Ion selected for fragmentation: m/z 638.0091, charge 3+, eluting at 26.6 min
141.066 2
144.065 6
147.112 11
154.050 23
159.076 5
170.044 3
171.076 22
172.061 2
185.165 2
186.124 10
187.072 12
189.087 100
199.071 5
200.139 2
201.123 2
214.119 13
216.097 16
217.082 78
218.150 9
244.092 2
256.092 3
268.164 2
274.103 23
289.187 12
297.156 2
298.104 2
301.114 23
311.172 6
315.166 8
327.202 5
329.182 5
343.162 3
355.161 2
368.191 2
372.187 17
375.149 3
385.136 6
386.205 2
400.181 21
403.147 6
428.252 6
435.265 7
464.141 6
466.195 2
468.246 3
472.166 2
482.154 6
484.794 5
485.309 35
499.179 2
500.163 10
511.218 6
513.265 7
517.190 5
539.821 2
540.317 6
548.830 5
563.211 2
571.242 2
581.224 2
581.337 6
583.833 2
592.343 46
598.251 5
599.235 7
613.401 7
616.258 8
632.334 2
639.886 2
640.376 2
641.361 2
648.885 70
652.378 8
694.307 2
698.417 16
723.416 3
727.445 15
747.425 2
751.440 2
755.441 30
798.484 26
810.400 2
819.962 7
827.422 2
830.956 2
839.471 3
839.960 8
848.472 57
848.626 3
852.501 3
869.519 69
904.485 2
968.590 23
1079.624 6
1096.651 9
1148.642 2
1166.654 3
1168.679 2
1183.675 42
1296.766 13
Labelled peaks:
- y1 +K, 147.112
- y2 +A, 218.150
- y3 +A, 289.187
- y5 +PV, 485.309
- y6 +K, 613.401
- y7 +N, 727.445
- y8 +A, 798.484
- y9 +A, 869.519
- y9++, 435.265
- y10 +V, 968.590
- y10++, 484.794
- y11 +Q, 1096.651
- y11++, 548.830
- y12 +S, 1183.675
- y12++, 592.343
- y13 +I, 1296.766
- y13++, 648.885
- y14++ +V, 698.417
- y15++ +N, 755.441
- y16++ +E, 819.962
- y17++ +G, 848.472
- b2 +SE, 217.082
- b3 +G, 274.103
- b4 +E, 403.147
- b5 +N, 517.190
- b6 +V, 616.258
- y2-H2O, 200.139
- y2-NH3, 201.123
- y9-NH3, 852.501
- y11-NH3, 1079.624
- y11-NH3++, 540.317
- y12-NH3, 1166.654
- y12-NH3++, 583.833
- y13-H2O++, 639.886
- y13-NH3++, 640.376
- y17-H2O++, 839.471
- y17-NH3++, 839.960
- y18-NH3++, 904.485
- b2-H2O, 199.071
- b3-H2O, 256.092
- b4-H2O, 385.136
- b5-H2O, 499.179
- b5-NH3, 500.163
- b6-H2O, 598.251
- b6-NH3, 599.235
- a2, 189.087
- a4, 375.149
- prec-NH3+++, 632.334
- EG-CO internal, 159.076
- NV-CO internal, 186.124
- EG internal, 187.072
- NV internal, 214.119
- SQ internal, 216.097
- EN internal, 244.092
- PVA internal, 268.164
- SQV-H2O internal, 297.156
- GEN internal, 301.114
- ISQ-H2O internal, 311.172
- SQV internal, 315.166
- NVI internal, 327.202
- ISQ internal, 329.182
- ENV internal, 343.162
- SQVA internal, 386.205
- GENV internal, 400.181
- VISQ internal, 428.252
Matches:
1. SEGENVISQVAANKPVAAK | 99%
Formula: C81H138N24O29
Monoisotopic mass: 1911.0062 Da
Precursor mass error: -0.4 ppm
Matched intensity: 86%
Backbone bonds with an ion: 16 of 18
Source protein: Coatomer subunit delta (NEZAVI_LOCUS6354, A0A9P0MI55)
Species: Nezara viridula
Neutral mass: 1911.005 Da

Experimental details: Source organism: Nezara viridula. Salivary gland proteomes of two phytophagous stink bugs, the invasive brown marmorated stink bug and the native southern green stink bug, were characterised by LC-MS/MS to compare salivary protein functions relevant to plant-insect interactions. This part of the dataset holds the southern green stink bug sample. Sample conditions: material: salivary glands; sex and stage: mature female; extract: soluble protein extract, trypsin digest. The enzyme used for digestion was trypsin. For these measurements the instrument was Q Exactive Plus.